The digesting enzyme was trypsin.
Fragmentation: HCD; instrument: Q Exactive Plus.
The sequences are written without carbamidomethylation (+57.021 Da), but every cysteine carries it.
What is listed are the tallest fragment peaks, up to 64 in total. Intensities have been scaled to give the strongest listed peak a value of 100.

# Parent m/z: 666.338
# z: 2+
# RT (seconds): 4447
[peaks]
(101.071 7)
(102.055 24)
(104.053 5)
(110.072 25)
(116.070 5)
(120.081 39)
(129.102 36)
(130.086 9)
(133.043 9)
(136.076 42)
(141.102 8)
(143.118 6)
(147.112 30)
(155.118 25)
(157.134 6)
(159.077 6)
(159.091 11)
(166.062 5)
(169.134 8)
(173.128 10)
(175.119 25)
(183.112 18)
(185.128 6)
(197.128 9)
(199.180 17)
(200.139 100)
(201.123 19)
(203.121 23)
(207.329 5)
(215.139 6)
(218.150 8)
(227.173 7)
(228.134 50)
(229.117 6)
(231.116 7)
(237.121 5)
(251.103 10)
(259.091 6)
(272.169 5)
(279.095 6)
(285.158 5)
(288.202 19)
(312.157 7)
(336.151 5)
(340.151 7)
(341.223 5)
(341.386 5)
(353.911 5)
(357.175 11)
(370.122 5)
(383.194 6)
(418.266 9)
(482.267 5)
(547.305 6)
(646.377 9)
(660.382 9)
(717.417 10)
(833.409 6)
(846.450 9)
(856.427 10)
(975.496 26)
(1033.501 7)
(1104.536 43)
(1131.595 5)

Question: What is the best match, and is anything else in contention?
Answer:
  NLEEEAVETVAK (confidence 99%)

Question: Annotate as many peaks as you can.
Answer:
E immonium	102.055
y1-H2O	129.102
y1-NH3	130.086
y1	147.112
a2	200.139
y2-NH3	201.123
y2	218.150
b2	228.134
b3-NH3	340.151
b3	357.175
y4	418.266
y5	547.305
y6	646.377
y7	717.417
y8	846.450
y9	975.496
y10	1104.536

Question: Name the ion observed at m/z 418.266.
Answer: The signal at m/z 418.266 corresponds to y4, namely the last 4 residues (TVAK), charge 1+.